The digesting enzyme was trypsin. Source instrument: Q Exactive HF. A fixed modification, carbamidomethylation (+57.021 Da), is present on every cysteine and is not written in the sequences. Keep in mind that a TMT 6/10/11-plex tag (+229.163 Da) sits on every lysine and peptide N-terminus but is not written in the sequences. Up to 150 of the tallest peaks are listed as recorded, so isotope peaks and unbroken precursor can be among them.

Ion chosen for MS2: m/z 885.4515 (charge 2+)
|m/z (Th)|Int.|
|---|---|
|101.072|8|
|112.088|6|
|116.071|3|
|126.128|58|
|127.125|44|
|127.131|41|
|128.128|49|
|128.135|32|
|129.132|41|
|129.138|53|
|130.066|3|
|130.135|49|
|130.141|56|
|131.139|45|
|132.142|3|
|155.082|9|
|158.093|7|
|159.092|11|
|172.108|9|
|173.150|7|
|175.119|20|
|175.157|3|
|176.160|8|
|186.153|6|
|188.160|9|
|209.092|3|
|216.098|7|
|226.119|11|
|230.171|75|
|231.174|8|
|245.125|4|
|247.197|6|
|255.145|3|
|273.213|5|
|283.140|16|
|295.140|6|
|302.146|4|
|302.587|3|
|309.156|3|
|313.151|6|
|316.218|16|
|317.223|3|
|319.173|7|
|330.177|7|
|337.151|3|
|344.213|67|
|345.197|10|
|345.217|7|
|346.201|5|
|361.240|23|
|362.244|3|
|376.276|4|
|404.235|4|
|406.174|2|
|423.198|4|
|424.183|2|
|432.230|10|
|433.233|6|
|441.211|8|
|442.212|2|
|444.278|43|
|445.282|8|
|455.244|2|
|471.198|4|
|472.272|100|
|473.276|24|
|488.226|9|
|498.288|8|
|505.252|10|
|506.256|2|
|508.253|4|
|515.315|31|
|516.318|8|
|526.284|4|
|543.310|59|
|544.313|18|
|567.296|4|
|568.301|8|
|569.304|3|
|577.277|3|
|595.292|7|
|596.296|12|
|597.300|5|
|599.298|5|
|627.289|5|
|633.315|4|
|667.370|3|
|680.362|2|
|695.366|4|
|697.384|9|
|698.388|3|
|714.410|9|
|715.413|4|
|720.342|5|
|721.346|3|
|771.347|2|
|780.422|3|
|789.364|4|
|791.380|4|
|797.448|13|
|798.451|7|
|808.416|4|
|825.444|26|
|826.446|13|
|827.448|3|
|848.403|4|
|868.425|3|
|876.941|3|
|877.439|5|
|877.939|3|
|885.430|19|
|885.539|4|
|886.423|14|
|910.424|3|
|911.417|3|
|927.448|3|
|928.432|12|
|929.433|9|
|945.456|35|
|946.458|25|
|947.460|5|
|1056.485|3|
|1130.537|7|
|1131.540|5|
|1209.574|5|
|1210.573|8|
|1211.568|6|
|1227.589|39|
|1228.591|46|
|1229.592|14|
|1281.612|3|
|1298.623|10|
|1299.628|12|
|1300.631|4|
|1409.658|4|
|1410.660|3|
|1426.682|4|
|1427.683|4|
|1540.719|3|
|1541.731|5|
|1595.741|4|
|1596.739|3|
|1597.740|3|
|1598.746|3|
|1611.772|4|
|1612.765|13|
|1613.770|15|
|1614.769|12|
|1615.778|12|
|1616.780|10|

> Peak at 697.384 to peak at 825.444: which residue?
It works out to 128.060, which fits glutamine (Q) (residue mass 128.059).

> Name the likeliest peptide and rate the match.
{"NQAPGQPGASQWGSR": "99%"}

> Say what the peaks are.
b2	472.272
intact tag	230.171
b1	344.213
b3	543.310
tag reporter	126.128
tag reporter	130.141
tag reporter	129.138
tag reporter	128.128
tag reporter	130.135
y12 iso1	1228.591
tag reporter	131.139
tag reporter	127.125
a2	444.278
tag reporter	129.132
tag reporter	127.131
y12	1227.589
y9	945.456
tag reporter	128.135
a3	515.315
b6	825.444
y9 iso1	946.458
b2 iso1	473.276
y1	175.119
b3 iso1	544.313
PGQ internal	283.140
a1	316.218
y12 iso2	1229.592
b6 iso1	826.446
a6	797.448
y9-NH3	928.432
y13 iso1	1299.628
immonium W	159.092
QP internal	226.119
y4	505.252
y13	1298.623
b5	697.384
y4-NH3	488.226
PG internal	155.082
y9-NH3 iso1	929.433
a2 iso1	445.282
PGASQ internal	441.211
intact tag iso1	231.174
a3 iso1	516.318
immonium Q	101.072
b1 iso1	345.217
y1-NH3	158.093
y11	1130.537
SQ internal	216.098
a6 iso1	798.451
y3	319.173
immonium R-NH3	112.088
PGAS internal	313.151
y11 iso1	1131.540
y6	720.342
y9 iso2	947.460
p-NH3++ iso1	877.439
PGASQW internal	627.289
y12-H2O	1209.574
y3-NH3	302.146
b6-NH3	808.416
y8	848.403
b3-NH3	526.284
y14 iso1	1427.683
y13 iso2	1300.631
y14-NH3	1409.658
y7	791.380
PGQPGA internal	508.253
y2-NH3	245.125
y14	1426.682
y5	633.315
p-NH3++	876.941
y10-NH3	1056.485
b5 iso1	698.388
y14-NH3 iso1	1410.660
b6 iso2	827.448
y6 iso1	721.346
tag reporter iso1	132.142
a1 iso1	317.223
p-NH3++ iso2	877.939
y9-H2O	927.448
PGASQ internal iso1	442.212
b2-NH3	455.244
y4 iso1	506.256
b5-NH3	680.362

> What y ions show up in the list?
y1, y3, y4, y5, y6, y7, y8, y9, y11, y12, y13 and y14.

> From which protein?
DAZ-associated protein 1 (Dazap1, Q9JII5), residues 195 to 209.

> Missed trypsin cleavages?
None were missed.